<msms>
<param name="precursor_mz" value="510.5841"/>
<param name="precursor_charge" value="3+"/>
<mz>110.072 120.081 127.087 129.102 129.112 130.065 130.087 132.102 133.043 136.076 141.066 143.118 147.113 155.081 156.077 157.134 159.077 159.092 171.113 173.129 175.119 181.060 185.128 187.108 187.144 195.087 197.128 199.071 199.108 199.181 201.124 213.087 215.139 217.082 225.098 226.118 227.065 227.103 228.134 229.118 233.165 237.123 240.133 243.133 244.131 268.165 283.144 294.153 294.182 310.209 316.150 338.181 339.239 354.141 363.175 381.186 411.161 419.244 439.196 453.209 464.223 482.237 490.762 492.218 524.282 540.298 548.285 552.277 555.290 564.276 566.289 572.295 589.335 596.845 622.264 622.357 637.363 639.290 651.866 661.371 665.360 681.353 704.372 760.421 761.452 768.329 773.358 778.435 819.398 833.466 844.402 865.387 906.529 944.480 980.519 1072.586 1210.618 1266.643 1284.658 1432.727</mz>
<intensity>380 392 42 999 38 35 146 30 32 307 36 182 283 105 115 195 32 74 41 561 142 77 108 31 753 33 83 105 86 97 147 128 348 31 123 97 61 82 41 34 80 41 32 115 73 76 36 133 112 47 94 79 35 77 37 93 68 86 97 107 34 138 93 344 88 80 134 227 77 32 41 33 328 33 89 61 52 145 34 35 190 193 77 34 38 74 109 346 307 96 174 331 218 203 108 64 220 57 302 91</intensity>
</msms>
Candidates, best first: {"VDSHLIPEQGC[Carbamidomethyl]FK": "very high"}
Mods: carbamidomethylation on C11
Monoisotopic mass: 1528.7344 Da
Precursor neutral mass: 1528.730 Da
Stretches of unproven order: V1-H4, Q9-C11
Assigned peaks: 110.072 is immonium H, 120.081 is immonium F, 129.102 is y1-H2O, 130.087 is y1-NH3, 133.043 is immonium C(cam), 147.113 is y1, 187.108 is a2, 294.182 is y2, 338.181 is SHL internal, 439.196 is b4, 453.209 is DSHL internal, 524.282 is a5, 552.277 is b5, 622.264 is y5-NH3, 637.363 is a6, 639.290 is y5, 665.360 is b6, 768.329 is y6, 865.387 is y7

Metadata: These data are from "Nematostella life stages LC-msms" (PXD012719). Sample: Nematostella vectensis. Cleavage enzyme: trypsin. The experiment used Q Exactive as its mass spectrometer. The software merged each recognised isotope cluster into one peak at charge 1.